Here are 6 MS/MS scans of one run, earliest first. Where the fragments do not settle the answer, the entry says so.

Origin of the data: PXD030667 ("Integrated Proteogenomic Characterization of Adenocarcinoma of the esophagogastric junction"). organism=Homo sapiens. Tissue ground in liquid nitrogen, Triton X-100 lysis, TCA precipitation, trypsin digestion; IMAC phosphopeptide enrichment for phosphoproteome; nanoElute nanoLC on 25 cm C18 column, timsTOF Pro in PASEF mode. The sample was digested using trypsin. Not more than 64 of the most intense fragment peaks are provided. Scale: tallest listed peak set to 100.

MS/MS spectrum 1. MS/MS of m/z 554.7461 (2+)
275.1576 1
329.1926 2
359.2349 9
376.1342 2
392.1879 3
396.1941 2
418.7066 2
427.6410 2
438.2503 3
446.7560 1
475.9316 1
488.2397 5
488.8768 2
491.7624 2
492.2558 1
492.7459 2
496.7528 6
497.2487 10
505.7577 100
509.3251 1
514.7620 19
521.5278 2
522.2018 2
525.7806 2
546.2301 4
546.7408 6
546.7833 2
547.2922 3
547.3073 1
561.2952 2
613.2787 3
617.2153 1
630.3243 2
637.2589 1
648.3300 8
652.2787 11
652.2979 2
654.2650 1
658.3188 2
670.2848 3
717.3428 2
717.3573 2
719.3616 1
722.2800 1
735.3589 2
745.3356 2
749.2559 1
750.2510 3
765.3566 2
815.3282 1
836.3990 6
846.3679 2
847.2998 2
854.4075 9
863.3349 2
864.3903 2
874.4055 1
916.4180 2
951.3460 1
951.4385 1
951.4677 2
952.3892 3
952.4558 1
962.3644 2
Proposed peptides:
* RHS(+79.97)SSDLAR: 0.95
* RHSS(+79.97)SDLAR: 0.05
Same sequence; the site is what is uncertain.
Mods: phosphorylation on S3
Molecular formula: C40H70N17O18P
Monoisotopic mass: 1107.4822 Da
Backbone bonds with an ion: 6 of 8
Protein match: Arf-GAP with Rho-GAP domain, ANK repeat and PH domain-containing protein 3 (ARAP3, Q8WWN8)
Peak assignments for the leading candidate:
275.1576 1 ?
329.1926 2 ?
359.2349 9 y3
376.1342 2 ?
392.1879 3 ?
396.1941 2 ?
418.7066 2 b8-H3PO4++
427.6410 2 ?
438.2503 3 ?
446.7560 1 ?
475.9316 1 ?
488.2397 5 ?
488.8768 2 ?
491.7624 2 ?
492.2558 1 ?
492.7459 2 ?
496.7528 6 ?
497.2487 10 ?
505.7577 100 prec-H3PO4++
509.3251 1 ?
514.7620 19 ?
521.5278 2 ?
522.2018 2 ?
525.7806 2 ?
546.2301 4 prec-NH3++
546.7408 6 ?
546.7833 2 ?
547.2922 3 ?
547.3073 1 ?
561.2952 2 y5
613.2787 3 ?
617.2153 1 b5-H2O
630.3243 2 y6-H2O
637.2589 1 ?
648.3300 8 y6
652.2787 11 b6-H3PO4
652.2979 2 ?
654.2650 1 ?
658.3188 2 ?
670.2848 3 ?
717.3428 2 ?
717.3573 2 y7-H3PO4
719.3616 1 ?
722.2800 1 ?
735.3589 2 ?
745.3356 2 ?
749.2559 1 ?
750.2510 3 b6
765.3566 2 b7-H3PO4
815.3282 1 y7
836.3990 6 b8-H3PO4
846.3679 2 ?
847.2998 2 ?
854.4075 9 y8-H3PO4
863.3349 2 b7
864.3903 2 ?
874.4055 1 ?
916.4180 2 ?
951.3460 1 ?
951.4385 1 ?
951.4677 2 ?
952.3892 3 y8
952.4558 1 ?
962.3644 2 ?

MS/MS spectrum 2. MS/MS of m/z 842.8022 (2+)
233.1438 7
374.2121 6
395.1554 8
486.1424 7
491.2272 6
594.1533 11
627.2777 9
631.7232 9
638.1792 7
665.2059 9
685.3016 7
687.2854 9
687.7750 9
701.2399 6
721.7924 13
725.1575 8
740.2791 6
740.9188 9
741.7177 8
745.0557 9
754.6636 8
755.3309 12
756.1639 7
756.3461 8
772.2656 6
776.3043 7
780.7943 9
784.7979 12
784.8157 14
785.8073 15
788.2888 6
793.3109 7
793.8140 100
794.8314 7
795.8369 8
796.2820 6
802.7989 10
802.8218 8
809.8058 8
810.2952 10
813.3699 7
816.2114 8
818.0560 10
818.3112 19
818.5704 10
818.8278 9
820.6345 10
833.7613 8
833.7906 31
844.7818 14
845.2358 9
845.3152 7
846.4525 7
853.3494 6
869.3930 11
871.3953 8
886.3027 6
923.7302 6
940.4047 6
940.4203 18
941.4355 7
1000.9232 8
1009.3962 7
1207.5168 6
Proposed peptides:
* GSS(+79.97)GC(+57.02)SEAGGAGHEEGR: 0.55
* GSSGC(+57.02)S(+79.97)EAGGAGHEEGR: 0.20
* GS(+79.97)SGC(+57.02)SEAGGAGHEEGR: 0.10
Same sequence; the site is what is uncertain.
Protein match: (E3-independent) E2 ubiquitin-conjugating enzyme (UBE2O, Q9C0C9)
Peak assignments for the leading candidate:
233.1438 7 ?
374.2121 6 ?
395.1554 8 ?
486.1424 7 ?
491.2272 6 ?
594.1533 11 ?
627.2777 9 y5
631.7232 9 ?
638.1792 7 ?
665.2059 9 ?
685.3016 7 ?
687.2854 9 y14++
687.7750 9 ?
701.2399 6 ?
721.7924 13 y15-H3PO4++
725.1575 8 ?
740.2791 6 ?
740.9188 9 ?
741.7177 8 ?
745.0557 9 ?
754.6636 8 ?
755.3309 12 y7
756.1639 7 ?
756.3461 8 ?
772.2656 6 ?
776.3043 7 ?
780.7943 9 ?
784.7979 12 ?
784.8157 14 ?
785.8073 15 ?
788.2888 6 ?
793.3109 7 ?
793.8140 100 prec-H3PO4++
794.8314 7 ?
795.8369 8 ?
796.2820 6 ?
802.7989 10 ?
802.8218 8 ?
809.8058 8 ?
810.2952 10 ?
813.3699 7 ?
816.2114 8 b8
818.0560 10 ?
818.3112 19 ?
818.5704 10 ?
818.8278 9 ?
820.6345 10 ?
833.7613 8 ?
833.7906 31 prec-H2O++
844.7818 14 ?
845.2358 9 ?
845.3152 7 ?
846.4525 7 ?
853.3494 6 ?
869.3930 11 y9
871.3953 8 ?
886.3027 6 ?
923.7302 6 ?
940.4047 6 ?
940.4203 18 y10
941.4355 7 ?
1000.9232 8 ?
1009.3962 7 ?
1207.5168 6 ?

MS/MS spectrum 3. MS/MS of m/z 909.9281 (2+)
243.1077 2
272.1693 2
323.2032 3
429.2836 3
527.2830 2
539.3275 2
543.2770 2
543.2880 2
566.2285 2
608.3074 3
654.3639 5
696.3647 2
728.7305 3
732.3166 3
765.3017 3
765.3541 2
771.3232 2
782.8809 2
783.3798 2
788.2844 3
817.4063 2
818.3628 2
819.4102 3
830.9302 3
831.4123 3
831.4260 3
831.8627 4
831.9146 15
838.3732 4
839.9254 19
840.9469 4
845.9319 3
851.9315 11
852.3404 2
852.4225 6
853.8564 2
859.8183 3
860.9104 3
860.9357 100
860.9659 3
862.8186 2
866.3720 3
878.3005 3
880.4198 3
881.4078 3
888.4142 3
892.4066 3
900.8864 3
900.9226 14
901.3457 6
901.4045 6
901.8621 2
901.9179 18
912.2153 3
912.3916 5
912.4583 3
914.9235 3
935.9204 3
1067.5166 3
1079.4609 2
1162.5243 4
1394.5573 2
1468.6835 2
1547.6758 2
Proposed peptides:
* RPAEATSSPTS(+79.97)PERPR: 0.35
* RPAEATSS(+79.97)PTSPERPR: 0.10
* other: 0.55
Same sequence; the site is what is uncertain.
Peak assignments for the leading candidate:
243.1077 2 ?
272.1693 2 y2
323.2032 3 ?
429.2836 3 ?
527.2830 2 ?
539.3275 2 ?
543.2770 2 ?
543.2880 2 ?
566.2285 2 ?
608.3074 3 b6-H2O
654.3639 5 y5
696.3647 2 ?
728.7305 3 ?
732.3166 3 ?
765.3017 3 ?
765.3541 2 b14-H2O++
771.3232 2 ?
782.8809 2 y15-H3PO4++
783.3798 2 y15-H3PO4++ iso1
788.2844 3 ?
817.4063 2 ?
818.3628 2 ?
819.4102 3 ?
830.9302 3 ?
831.4123 3 ?
831.4260 3 ?
831.8627 4 y15++
831.9146 15 ?
838.3732 4 ?
839.9254 19 ?
840.9469 4 ?
845.9319 3 ?
851.9315 11 ?
852.3404 2 ?
852.4225 6 ?
853.8564 2 ?
859.8183 3 ?
860.9104 3 ?
860.9357 100 prec-H3PO4++
860.9659 3 ?
862.8186 2 ?
866.3720 3 ?
878.3005 3 ?
880.4198 3 b9-NH3
881.4078 3 ?
888.4142 3 ?
892.4066 3 ?
900.8864 3 ?
900.9226 14 prec-H2O++
901.3457 6 ?
901.4045 6 prec-NH3++
901.8621 2 ?
901.9179 18 ?
912.2153 3 ?
912.3916 5 ?
912.4583 3 ?
914.9235 3 ?
935.9204 3 ?
1067.5166 3 b11-H3PO4
1079.4609 2 ?
1162.5243 4 ?
1394.5573 2 ?
1468.6835 2 ?
1547.6758 2 b14

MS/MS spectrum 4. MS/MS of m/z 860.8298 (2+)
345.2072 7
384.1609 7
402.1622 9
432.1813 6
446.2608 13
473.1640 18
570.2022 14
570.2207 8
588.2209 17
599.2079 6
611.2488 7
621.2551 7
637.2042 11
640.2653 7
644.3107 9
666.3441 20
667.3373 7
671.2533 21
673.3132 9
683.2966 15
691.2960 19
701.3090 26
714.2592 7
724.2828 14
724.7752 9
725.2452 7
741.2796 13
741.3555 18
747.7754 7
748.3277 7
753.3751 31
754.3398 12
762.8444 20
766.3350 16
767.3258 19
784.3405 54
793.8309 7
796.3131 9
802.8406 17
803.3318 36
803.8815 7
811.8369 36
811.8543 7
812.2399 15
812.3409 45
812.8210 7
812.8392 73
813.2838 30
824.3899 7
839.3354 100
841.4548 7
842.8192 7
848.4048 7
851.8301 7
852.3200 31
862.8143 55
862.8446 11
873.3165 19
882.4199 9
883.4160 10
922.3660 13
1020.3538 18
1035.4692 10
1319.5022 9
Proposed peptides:
* EGSQGELT(+79.97)PANSQS(+79.97)R: 0.60
* EGSQGELT(+79.97)PANS(+79.97)QSR: 0.40
Same sequence; the site is what is uncertain.
Protein match: COP9 signalosome complex subunit 1 (GPS1, Q13098)
Peak assignments for the leading candidate:
345.2072 7 ?
384.1609 7 ?
402.1622 9 b4
432.1813 6 ?
446.2608 13 ?
473.1640 18 ?
570.2022 14 ?
570.2207 8 b6-H2O
588.2209 17 b6
599.2079 6 ?
611.2488 7 ?
621.2551 7 ?
637.2042 11 ?
640.2653 7 ?
644.3107 9 y6-H3PO4
666.3441 20 ?
667.3373 7 ?
671.2533 21 y5
673.3132 9 a7
683.2966 15 b7-H2O
691.2960 19 ?
701.3090 26 b7
714.2592 7 ?
724.2828 14 y12++
724.7752 9 ?
725.2452 7 ?
741.2796 13 ?
741.3555 18 y7-H3PO4
747.7754 7 ?
748.3277 7 ?
753.3751 31 ?
754.3398 12 ?
762.8444 20 ?
766.3350 16 ?
767.3258 19 ?
784.3405 54 b8-H3PO4
793.8309 7 ?
796.3131 9 y14++
802.8406 17 ?
803.3318 36 ?
803.8815 7 ?
811.8369 36 prec-H3PO4++
811.8543 7 ?
812.2399 15 ?
812.3409 45 prec-H3PO4++ iso1
812.8210 7 ?
812.8392 73 prec-H3PO4++ iso2
813.2838 30 ?
824.3899 7 ?
839.3354 100 y7
841.4548 7 ?
842.8192 7 ?
848.4048 7 ?
851.8301 7 prec-H2O++
852.3200 31 prec-NH3++
862.8143 55 ?
862.8446 11 ?
873.3165 19 ?
882.4199 9 ?
883.4160 10 ?
922.3660 13 ?
1020.3538 18 y8
1035.4692 10 y9-H3PO4
1319.5022 9 y11

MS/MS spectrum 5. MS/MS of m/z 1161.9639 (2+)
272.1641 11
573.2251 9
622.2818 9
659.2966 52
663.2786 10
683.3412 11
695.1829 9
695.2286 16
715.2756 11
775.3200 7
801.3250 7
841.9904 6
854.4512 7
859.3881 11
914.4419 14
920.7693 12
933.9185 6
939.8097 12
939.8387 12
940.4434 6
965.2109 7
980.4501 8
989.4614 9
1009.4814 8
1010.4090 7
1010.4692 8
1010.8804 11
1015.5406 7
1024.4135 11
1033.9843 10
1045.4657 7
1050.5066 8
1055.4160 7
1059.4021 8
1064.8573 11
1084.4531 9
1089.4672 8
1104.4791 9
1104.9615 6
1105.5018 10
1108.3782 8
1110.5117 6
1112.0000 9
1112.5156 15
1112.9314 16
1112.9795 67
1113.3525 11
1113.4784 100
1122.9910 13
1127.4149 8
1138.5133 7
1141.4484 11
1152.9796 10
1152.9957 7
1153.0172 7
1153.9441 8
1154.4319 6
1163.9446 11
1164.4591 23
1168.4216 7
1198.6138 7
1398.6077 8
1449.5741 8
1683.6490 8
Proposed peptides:
* RGPAETAAADS(+79.97)EPDTDPEEER: 0.85
* RGPAETAAADSEPDT(+79.97)DPEEER: 0.05
Same sequence; the site is what is uncertain.
Mods: phosphorylation on S11
Molecular formula: C89H140N27O44P
Monoisotopic mass: 2321.9285 Da
Backbone bonds with an ion: 6 of 20
Protein match: F-box only protein 31 (FBXO31, Q5XUX0)
Peak assignments for the leading candidate:
272.1641 11 ?
573.2251 9 ?
622.2818 9 ?
659.2966 52 y5
663.2786 10 ?
683.3412 11 b7
695.1829 9 ?
695.2286 16 ?
715.2756 11 ?
775.3200 7 b15++
801.3250 7 ?
841.9904 6 ?
854.4512 7 ?
859.3881 11 ?
914.4419 14 ?
920.7693 12 ?
933.9185 6 ?
939.8097 12 ?
939.8387 12 ?
940.4434 6 b10
965.2109 7 ?
980.4501 8 ?
989.4614 9 ?
1009.4814 8 b11-H3PO4
1010.4090 7 b19++
1010.4692 8 ?
1010.8804 11 ?
1015.5406 7 ?
1024.4135 11 ?
1033.9843 10 ?
1045.4657 7 ?
1050.5066 8 ?
1055.4160 7 y19++
1059.4021 8 ?
1064.8573 11 ?
1084.4531 9 ?
1089.4672 8 ?
1104.4791 9 ?
1104.9615 6 ?
1105.5018 10 ?
1108.3782 8 ?
1110.5117 6 ?
1112.0000 9 ?
1112.5156 15 ?
1112.9314 16 ?
1112.9795 67 prec-H3PO4++
1113.3525 11 ?
1113.4784 100 prec-H3PO4++ iso1
1122.9910 13 ?
1127.4149 8 ?
1138.5133 7 b12-H3PO4
1141.4484 11 ?
1152.9796 10 prec-H2O++
1152.9957 7 ?
1153.0172 7 ?
1153.9441 8 ?
1154.4319 6 ?
1163.9446 11 ?
1164.4591 23 ?
1168.4216 7 ?
1198.6138 7 ?
1398.6077 8 ?
1449.5741 8 ?
1683.6490 8 ?

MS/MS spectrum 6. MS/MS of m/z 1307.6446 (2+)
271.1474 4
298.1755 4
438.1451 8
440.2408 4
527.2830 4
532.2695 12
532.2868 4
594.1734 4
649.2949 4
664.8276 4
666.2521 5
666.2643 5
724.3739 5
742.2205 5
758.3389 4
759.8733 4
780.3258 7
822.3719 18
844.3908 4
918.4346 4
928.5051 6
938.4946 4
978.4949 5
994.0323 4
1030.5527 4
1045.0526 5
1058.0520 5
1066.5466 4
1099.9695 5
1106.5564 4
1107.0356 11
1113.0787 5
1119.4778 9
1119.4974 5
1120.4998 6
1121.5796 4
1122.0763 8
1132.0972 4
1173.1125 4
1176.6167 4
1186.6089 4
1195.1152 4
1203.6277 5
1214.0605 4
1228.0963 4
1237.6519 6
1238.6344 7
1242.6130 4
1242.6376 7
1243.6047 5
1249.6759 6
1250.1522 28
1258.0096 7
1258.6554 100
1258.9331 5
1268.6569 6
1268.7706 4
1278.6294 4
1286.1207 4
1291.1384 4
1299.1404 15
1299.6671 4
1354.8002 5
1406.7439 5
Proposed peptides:
* RNS(+79.97)VERPAEPVAGAATPSLVEQQK: 0.85
* other: 0.15
Mods: phosphorylation on S3
Molecular formula: C107H181N34O40P
Monoisotopic mass: 2613.2912 Da
Backbone bonds with an ion: 9 of 23
Protein match: Death-inducer obliterator 1 (DIDO1, Q9BTC0)
Peak assignments:
271.1474 4 b2
298.1755 4 internal PSL
438.1451 8 b3
440.2408 4 ?
527.2830 4 ?
532.2695 12 y4
532.2868 4 ?
594.1734 4 ?
649.2949 4 ?
664.8276 4 ?
666.2521 5 ?
666.2643 5 b5
724.3739 5 b6-H3PO4
742.2205 5 ?
758.3389 4 ?
759.8733 4 ?
780.3258 7 ?
822.3719 18 b6
844.3908 4 ?
918.4346 4 ?
928.5051 6 y8
938.4946 4 ?
978.4949 5 ?
994.0323 4 ?
1030.5527 4 y20-H2O++
1045.0526 5 ?
1058.0520 5 ?
1066.5466 4 ?
1099.9695 5 ?
1106.5564 4 b21++
1107.0356 11 ?
1113.0787 5 ?
1119.4778 9 ?
1119.4974 5 b9
1120.4998 6 b9 iso1
1121.5796 4 b22-H3PO4++
1122.0763 8 b22-H3PO4++ iso1
1132.0972 4 ?
1173.1125 4 ?
1176.6167 4 ?
1186.6089 4 ?
1195.1152 4 ?
1203.6277 5 ?
1214.0605 4 ?
1228.0963 4 ?
1237.6519 6 ?
1238.6344 7 ?
1242.6130 4 ?
1242.6376 7 ?
1243.6047 5 ?
1249.6759 6 ?
1250.1522 28 ?
1258.0096 7 ?
1258.6554 100 prec-H3PO4++
1258.9331 5 ?
1268.6569 6 ?
1268.7706 4 ?
1278.6294 4 ?
1286.1207 4 ?
1291.1384 4 ?
1299.1404 15 prec-NH3++
1299.6671 4 y13
1354.8002 5 ?
1406.7439 5 ?